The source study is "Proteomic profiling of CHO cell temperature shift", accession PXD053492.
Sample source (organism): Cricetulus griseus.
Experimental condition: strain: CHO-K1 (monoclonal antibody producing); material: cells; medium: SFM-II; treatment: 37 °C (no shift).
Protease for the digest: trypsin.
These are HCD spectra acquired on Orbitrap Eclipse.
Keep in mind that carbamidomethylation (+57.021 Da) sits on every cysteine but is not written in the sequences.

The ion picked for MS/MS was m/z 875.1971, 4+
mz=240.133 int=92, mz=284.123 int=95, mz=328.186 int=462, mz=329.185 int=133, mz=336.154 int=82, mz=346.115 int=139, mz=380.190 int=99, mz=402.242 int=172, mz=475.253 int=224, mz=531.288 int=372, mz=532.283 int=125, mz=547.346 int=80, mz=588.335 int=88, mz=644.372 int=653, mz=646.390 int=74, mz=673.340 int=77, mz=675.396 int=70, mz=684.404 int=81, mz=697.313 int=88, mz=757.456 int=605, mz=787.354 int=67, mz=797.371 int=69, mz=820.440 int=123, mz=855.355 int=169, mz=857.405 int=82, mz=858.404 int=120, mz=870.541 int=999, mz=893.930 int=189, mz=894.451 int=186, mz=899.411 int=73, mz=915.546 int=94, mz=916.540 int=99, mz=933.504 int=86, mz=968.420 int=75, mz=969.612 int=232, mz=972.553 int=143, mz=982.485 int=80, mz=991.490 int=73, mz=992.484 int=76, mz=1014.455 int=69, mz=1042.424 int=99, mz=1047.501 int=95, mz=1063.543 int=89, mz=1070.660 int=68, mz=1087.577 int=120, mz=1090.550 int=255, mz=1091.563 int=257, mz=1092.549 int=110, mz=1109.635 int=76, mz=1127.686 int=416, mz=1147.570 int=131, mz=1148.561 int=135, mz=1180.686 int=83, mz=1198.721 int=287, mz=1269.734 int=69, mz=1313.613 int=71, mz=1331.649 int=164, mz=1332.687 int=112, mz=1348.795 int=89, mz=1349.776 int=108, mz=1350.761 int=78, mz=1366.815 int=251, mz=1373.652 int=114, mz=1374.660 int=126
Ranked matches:
1. DVLFLKDCVGPEVENACANPAAGTVILLENLR, probability 0.99
Mods: only the fixed ones
Precursor error: -2.9 ppm
Intensity explained: 66%
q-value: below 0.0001
Precursor neutral mass: 3496.759 Da
Stretches of unproven order: D1-L3, K6-C8, P11-E12, V13-N15, C17-N19, N30-R32
Explained peaks: 240.133 -> internal PAA | 284.123 -> internal GPE | 328.186 -> b3 | 346.115 -> internal NAC | 402.242 -> y3 | 475.253 -> b4 | 531.288 -> y4 | 588.335 -> b5 | 644.372 -> y5 | 675.396 -> y13-NH3²⁺ | 757.456 -> y6 | 858.404 -> b15²⁺ | 870.541 -> y7 | 893.930 -> b16²⁺ | 969.612 -> y8 | 991.490 -> b8 | 1070.660 -> y9 | 1090.550 -> b9 | 1091.563 -> b9 M+1 | 1127.686 -> y10 | 1147.570 -> b10 | 1180.686 -> y11-H2O | 1198.721 -> y11 | 1269.734 -> y12 | 1348.795 -> y13-H2O | 1349.776 -> y13-NH3 | 1366.815 -> y13 | 1373.652 -> b12 | 1374.660 -> b12 M+1